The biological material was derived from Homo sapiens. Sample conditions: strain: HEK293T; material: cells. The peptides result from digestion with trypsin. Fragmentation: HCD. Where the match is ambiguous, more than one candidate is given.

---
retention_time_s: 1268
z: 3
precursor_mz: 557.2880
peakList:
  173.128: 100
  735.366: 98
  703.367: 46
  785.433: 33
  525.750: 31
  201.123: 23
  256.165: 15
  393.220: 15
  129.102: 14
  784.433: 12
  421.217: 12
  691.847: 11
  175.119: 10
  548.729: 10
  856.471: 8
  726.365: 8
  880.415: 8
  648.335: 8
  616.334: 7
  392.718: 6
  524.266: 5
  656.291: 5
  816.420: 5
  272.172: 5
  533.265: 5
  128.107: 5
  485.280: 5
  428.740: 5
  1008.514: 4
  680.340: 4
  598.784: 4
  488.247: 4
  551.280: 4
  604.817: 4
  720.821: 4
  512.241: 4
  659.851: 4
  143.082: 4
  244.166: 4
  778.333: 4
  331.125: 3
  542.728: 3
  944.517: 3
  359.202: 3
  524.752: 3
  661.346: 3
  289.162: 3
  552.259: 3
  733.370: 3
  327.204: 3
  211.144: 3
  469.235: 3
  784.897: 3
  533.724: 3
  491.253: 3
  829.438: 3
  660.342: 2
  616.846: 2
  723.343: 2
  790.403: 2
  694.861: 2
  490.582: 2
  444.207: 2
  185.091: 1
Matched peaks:
- 173.128: a2
- 735.366: y13++
- 703.367: y13-CH4SO++
- 201.123: b2
- 691.847: y12++
- 175.119: y1
- 726.365: y13-H2O++
- 880.415: y7
- 648.335: y11++
- 616.334: y11-CH4SO++
- 816.420: y7-CH4SO
- 1008.514: y8
- 680.340: y5
- 551.280: p-H2O+++
- 604.817: y10++
- 659.851: y12-CH4SO++
- 944.517: y8-CH4SO
- 784.897: y14++
- 490.582: y13+++
- 444.207: b5-H2O
Candidate peptides:
1. TVSSSSLKAEKETM(+15.99)R - 99%
Modifications: oxidation on M14
Theoretical neutral mass: 1668.8353 Da
Backbone bonds with an ion: 9 of 14
Observed mass: 1668.842 Da
Stretches of unproven order: S6-L7, A9-E10, K11-M14
Further peaks fit a co-eluting peptide: AALAPAKESPR (2+), giving b2 143.082, b3 256.165, y2 272.172, b4 327.204, y3 359.202, y4 488.247, y7 784.433